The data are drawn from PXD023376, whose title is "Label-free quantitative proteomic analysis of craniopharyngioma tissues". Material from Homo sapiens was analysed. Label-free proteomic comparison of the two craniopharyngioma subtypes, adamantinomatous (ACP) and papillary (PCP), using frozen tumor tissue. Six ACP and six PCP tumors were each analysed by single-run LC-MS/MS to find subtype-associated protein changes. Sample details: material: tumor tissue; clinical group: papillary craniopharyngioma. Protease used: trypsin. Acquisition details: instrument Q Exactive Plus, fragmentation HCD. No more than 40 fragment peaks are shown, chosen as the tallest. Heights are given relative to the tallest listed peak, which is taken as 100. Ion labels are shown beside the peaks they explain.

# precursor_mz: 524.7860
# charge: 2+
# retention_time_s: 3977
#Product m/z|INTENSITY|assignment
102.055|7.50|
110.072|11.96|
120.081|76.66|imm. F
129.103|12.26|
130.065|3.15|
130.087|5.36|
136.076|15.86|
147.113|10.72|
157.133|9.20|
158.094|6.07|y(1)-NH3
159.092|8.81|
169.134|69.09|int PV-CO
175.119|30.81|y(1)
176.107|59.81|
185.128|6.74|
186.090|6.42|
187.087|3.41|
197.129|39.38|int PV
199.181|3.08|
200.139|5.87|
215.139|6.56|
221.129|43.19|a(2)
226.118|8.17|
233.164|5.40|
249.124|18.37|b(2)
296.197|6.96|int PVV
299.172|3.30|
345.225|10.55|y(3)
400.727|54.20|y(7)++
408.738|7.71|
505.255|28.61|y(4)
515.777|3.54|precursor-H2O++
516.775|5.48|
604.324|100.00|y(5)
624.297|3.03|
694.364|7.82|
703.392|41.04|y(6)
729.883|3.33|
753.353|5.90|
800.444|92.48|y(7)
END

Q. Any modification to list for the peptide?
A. Yes. Mods: carbamidomethylation on C6.

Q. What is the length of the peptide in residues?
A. Length: 9 residues.

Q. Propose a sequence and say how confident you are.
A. FTPVVC[+57.0215]GLR
Confidence: 0.99

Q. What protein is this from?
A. Isoform 2 of Latent-transforming growth factor beta-binding protein 4 (LTBP4, Q8N2S1-2), residues 36 to 44.